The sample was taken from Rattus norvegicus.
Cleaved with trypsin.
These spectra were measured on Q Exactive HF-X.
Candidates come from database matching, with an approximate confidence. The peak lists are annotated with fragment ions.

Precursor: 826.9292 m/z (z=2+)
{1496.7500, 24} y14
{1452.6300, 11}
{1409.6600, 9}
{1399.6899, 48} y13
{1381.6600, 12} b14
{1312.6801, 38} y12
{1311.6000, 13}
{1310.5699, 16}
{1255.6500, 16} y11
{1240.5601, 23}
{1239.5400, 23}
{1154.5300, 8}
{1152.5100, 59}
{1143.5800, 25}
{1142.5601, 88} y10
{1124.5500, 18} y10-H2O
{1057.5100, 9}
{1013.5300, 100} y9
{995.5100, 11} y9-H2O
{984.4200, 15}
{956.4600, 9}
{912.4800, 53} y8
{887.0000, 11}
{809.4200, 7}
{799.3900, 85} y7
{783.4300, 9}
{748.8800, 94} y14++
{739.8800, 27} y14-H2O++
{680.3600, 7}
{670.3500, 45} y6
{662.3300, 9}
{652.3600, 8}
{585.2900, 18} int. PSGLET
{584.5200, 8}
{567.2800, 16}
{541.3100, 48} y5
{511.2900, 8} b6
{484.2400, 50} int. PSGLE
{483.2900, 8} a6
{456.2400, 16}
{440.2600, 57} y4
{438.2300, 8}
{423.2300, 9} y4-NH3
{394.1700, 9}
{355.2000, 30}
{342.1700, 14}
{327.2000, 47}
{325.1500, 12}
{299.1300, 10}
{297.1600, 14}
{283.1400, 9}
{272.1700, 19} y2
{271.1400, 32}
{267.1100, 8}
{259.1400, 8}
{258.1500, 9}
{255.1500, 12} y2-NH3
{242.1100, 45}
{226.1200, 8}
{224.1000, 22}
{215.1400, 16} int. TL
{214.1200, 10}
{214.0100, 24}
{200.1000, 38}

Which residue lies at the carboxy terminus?
That is arginine (R).

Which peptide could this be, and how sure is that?
GVPSGLETLEETPAPR
Probability correct: 0.99
Next best: nothing close

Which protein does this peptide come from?
Sulfotransferase 1A1 (Sult1a1, P17988), residues 84 to 99.

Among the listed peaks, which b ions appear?
b6 and b14.

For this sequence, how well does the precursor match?
+1.3 ppm, based on a calculated m/z of 826.9281.

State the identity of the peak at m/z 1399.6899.
m/z 1399.6899 corresponds to y13, i.e. the last 13 residues (SGLETLEETPAPR), charge 1+.